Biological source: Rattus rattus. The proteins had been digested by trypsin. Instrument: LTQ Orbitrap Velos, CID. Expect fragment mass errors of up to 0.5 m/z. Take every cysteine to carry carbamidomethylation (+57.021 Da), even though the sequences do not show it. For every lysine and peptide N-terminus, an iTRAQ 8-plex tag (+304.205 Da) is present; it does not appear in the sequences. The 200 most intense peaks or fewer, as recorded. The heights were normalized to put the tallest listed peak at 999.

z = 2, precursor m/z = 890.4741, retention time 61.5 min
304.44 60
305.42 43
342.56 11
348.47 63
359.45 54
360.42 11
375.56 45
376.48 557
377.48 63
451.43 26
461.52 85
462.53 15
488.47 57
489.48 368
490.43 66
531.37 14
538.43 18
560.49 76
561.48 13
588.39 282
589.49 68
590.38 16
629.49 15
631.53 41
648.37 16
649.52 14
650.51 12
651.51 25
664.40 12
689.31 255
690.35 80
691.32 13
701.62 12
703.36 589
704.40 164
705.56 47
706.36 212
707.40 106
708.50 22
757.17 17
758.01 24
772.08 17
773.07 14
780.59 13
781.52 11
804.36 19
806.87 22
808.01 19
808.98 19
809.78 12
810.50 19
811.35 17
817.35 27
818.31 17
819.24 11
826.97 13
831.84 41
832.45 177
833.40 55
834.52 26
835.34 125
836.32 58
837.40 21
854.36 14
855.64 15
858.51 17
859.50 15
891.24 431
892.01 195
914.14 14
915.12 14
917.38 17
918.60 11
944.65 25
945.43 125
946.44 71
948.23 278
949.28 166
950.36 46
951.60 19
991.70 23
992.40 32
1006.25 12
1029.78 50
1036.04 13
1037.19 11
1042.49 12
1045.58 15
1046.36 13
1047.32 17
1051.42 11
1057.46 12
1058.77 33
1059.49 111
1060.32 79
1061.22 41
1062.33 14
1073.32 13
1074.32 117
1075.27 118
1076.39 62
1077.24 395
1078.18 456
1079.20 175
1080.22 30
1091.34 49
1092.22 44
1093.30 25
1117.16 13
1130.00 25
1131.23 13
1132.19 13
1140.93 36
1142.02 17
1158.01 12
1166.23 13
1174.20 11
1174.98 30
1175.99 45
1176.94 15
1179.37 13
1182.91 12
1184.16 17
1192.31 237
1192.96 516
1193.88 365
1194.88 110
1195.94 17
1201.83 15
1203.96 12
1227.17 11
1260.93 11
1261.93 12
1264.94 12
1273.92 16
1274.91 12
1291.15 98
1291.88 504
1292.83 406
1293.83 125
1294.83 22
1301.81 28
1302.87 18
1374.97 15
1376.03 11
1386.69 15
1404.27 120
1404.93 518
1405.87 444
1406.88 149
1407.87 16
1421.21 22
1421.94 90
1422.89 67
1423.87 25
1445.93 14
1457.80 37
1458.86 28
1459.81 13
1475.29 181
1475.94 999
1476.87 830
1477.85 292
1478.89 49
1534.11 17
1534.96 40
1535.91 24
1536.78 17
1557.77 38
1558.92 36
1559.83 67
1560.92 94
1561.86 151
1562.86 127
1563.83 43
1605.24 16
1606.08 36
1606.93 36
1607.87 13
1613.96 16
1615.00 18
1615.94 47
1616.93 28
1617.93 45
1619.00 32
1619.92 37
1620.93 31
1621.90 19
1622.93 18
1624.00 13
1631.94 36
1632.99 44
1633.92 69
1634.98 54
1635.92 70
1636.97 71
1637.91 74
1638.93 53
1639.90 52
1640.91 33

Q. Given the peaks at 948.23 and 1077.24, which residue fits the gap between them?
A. The residue matching the gap of 129.01 is glutamate (E), residue mass 129.04.

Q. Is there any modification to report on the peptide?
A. Modified: yes (dioxidation on W8).

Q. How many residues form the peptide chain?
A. The peptide has 12 residues.

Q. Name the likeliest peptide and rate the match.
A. ALVDELEW[+31.9898]EIAR
ID confidence: 0.90

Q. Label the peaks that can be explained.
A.
b1+ 376.48
b1+ M+1 377.48
a2+ 461.52
y4+ 488.47
b2+ 489.48
b2+ M+1 490.43
a3+ 560.49
b3+ 588.39
b3+ M+1 589.49
y5-NH3+ 689.31
y5-NH3+ M+1 690.35
b4+ 703.36
b4+ M+1 704.40
y5+ 706.36
y5+ M+1 707.40
y6-H2O+ 817.35
y6-H2O+ M+1 818.31
b5+ 832.45
b5+ M+1 833.40
y6+ 835.34
y6+ M+1 836.32
b6+ 945.43
b6+ M+1 946.44
y7+ 948.23
y7+ M+1 949.28
y8-H2O+ 1059.49
y8-H2O+ M+1 1060.32
y8+ 1077.24
y9+ 1192.31
y10+ 1291.88
y10+ M+1 1292.83
y11+ 1404.93
y11+ M+1 1405.87
b9+ 1421.94
b9+ M+1 1422.89
b10+ 1534.96
b10+ M+1 1535.91